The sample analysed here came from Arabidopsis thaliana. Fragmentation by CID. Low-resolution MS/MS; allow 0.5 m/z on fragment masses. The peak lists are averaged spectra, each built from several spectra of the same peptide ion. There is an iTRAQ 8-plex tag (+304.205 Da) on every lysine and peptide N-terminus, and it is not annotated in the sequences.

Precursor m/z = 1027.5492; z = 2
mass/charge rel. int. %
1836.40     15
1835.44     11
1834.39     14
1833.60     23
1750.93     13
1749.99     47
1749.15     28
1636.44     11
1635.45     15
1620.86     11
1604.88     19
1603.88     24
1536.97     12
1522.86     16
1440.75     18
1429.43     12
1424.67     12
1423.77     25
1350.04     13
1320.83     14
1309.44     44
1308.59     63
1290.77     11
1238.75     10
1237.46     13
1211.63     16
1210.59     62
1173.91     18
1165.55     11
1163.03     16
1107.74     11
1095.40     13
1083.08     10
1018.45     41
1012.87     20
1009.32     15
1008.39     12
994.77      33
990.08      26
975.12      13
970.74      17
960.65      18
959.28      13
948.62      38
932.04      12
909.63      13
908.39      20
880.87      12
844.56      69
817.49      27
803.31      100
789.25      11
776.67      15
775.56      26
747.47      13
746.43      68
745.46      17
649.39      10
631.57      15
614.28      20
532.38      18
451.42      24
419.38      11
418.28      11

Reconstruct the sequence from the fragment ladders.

Precursor (2+) at m/z 1027.5492: neutral mass 2053.084 Da.

Series: y; read from: C-terminus; start: water plus a proton (19.018):
y1 451.42: +432.40 = K(+304.21)
y3 745.46: +294.04 = maybe F + F, or F + M(+15.99), or M + Y, or M(+15.99) + M(+15.99); order not shown
y4 844.56: +99.10 = V
y? 1237.46: +392.90 = an unread stretch
y? 1308.59: +71.13 = A
y? 1423.77: +115.18 = D
y? 1522.86: +99.09 = V
Final y -> MH+: 531.23 = maybe A + R, or L/I + N, or Q + V, after taking off the terminal +304.21; order not shown

b ions read from the N-terminal end; the starting point is a proton (1.007):
b1 419.38: +418.37 = N with the terminal +304.21
b2 532.38: +113.00 = L/I
b3 631.57: +99.19 = V
b4 746.43: +114.86 = D
b5 817.49: +71.06 = A
b6 948.62: +131.13 = M
b8 1210.59: +261.97 = maybe D + F, or D + M(+15.99), or M + M, or V + Y; order not shown
b10 1440.75: +230.16 = maybe D + D, or E + T, or M + V; order not shown
b11 1603.88: +163.13 = Y
Subtract the last b ion from the whole peptide (MH+, less water): 432.20 = K(+304.21)

The complement of y 745.46 lies 131.11 from b 1440.75: M

Result: NLVDAM[261.97 Da]VMYK, incomplete where a mass is shown. L is written for L/I.

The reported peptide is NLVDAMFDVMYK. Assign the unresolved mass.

Gap 261.97 -> FD (262.095)
Total: 2053.084 Da calculated, 2053.084 Da from the precursor.

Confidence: very high, 99%
Assigned peaks: b(1) 419.38, y(1) 451.42, b(2) 532.38, y(2) or b(3)-NH3 614.28, b(3) 631.57, y(3) 745.46, b(4) 746.43, b(4) isotope 747.47, b(5) 817.49, y(4) 844.56, b(6) 948.62, prec-H2O++ 1018.45, b(8) 1210.59, b(8) isotope 1211.63, y(7) 1237.46, y(8)-H2O 1290.77, y(8) 1308.59, y(8) isotope 1309.44, y(9) 1423.77, y(9) isotope 1424.67, b(10) 1440.75, y(10) 1522.86, b(11) 1603.88, b(11) isotope 1604.88